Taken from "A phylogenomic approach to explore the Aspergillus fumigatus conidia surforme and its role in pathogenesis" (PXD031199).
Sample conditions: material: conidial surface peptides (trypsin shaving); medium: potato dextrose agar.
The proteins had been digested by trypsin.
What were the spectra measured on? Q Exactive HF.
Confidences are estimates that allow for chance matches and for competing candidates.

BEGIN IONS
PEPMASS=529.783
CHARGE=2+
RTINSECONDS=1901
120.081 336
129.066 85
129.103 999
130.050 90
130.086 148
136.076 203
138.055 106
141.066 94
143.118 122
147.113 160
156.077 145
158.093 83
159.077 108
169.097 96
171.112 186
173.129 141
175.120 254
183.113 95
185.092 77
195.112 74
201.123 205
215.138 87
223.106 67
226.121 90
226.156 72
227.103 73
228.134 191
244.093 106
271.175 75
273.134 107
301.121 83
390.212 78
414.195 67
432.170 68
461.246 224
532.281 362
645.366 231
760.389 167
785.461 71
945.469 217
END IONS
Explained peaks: y1 175.120, y4 390.212, y5 461.246, y6 532.281, y7 645.366, y8 760.389, y11 945.469, b2 171.112, b3 228.134, b5 414.195, y1-17 158.093, a2 143.118, int(GAD) 244.093
Interpretation: LGGADLAASAGR
Probability correct: 0.99
Mods: none; Chemical formula: C43H75N15O16; Backbone bonds with an ion: 9 of 11; Source protein: UBX domain-containing protein 1 (ALT_6272, A0AAN4PRH5); Location: 63-74; Specificity: one end was not made by the enzyme